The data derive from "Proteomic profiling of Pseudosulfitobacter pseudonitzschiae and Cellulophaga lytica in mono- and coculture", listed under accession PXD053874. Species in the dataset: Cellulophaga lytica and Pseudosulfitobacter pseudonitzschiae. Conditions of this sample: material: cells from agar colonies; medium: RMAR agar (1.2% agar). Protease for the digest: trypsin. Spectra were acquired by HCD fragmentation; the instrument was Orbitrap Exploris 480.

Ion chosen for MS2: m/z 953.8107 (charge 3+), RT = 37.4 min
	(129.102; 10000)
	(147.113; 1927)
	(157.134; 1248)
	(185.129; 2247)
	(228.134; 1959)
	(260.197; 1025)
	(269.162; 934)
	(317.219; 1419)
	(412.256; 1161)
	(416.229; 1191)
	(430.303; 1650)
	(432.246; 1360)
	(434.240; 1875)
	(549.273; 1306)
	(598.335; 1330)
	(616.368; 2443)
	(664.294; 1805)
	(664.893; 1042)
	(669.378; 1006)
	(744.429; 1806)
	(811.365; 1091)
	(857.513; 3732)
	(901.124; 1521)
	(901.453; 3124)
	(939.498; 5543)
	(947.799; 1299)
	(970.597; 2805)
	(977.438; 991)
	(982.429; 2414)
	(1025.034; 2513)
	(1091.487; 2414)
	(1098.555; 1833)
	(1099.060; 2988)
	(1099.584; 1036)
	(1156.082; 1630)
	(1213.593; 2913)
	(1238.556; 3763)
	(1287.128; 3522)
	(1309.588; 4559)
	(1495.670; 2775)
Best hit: GTKFDDFGNPSSYDTEKILQGELGIK (very strong, 99%)
Molecular formula: C127H195N31O44; Calculated mass: 2858.3974 Da; Explained intensity: 73%; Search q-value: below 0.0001; Protein: TonB-dependent receptor plug (Celly_0703, F0RBS1); Neutral mass: 2858.410 Da; Residues the ladder does not order: G1-T2, G8-N9, P10-D14, T15-K17, G21-E22
Explained peaks: 129.102: y1-H2O; 147.113: y1; 260.197: y2; 269.162: b3-H2O; 317.219: y3; 412.256: int(ILQG); 416.229: b4-H2O; 430.303: y4; 434.240: b4; 549.273: b5; 616.368: y6; 664.294: b6; 664.893: y12²⁺; 744.429: y7; 811.365: b7; 857.513: y8; 901.124: y24³⁺; 901.453: y24³⁺ iso1; 939.498: y17²⁺; 947.799: prec-H2O³⁺; 970.597: y9; 982.429: b9; 1025.034: y19²⁺; 1098.555: y20²⁺; 1099.060: y20²⁺ iso1; 1156.082: y21²⁺; 1213.593: y22²⁺; 1287.128: y23²⁺